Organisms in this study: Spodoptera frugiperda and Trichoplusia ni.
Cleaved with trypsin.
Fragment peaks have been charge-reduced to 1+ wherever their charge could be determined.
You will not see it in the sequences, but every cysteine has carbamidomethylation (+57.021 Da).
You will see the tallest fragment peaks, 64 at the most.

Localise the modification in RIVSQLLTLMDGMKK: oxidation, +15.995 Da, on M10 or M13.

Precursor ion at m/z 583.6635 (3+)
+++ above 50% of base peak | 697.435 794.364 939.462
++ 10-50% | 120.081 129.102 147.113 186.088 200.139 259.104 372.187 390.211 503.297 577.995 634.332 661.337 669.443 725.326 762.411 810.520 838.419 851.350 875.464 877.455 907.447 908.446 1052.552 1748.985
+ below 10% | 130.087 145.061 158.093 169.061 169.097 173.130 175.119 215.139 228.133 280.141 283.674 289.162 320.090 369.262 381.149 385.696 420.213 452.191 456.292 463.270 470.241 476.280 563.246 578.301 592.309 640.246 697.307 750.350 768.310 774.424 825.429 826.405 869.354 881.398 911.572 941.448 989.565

The site is M10: RIVSQLLTLM(+15.99)DGMKK. Modification at M10 explains y4 at 463.270 and y5 at 578.301; modification at M13 does not.

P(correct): 0.99
Assigned peaks: y1-H2O at 129.102, y1-NH3 at 130.087, y1 at 147.113, b5-H2O 2+ at 283.674, internal M(+15.99)DG at 320.090, b3 at 369.262, b4 at 456.292, y4 at 463.270, y8 2+ at 470.241, parent-NH3 3+ at 577.995, y5 at 578.301, y6-CH4SO at 661.337, a6 at 669.443, b6 at 697.435, y6 at 725.326, y7-CH4SO at 774.424, b7 at 810.520, y7 at 838.419, y8-CH4SO at 875.464, b8 at 911.572, y8 at 939.462, y9 at 1052.552, parent at 1748.985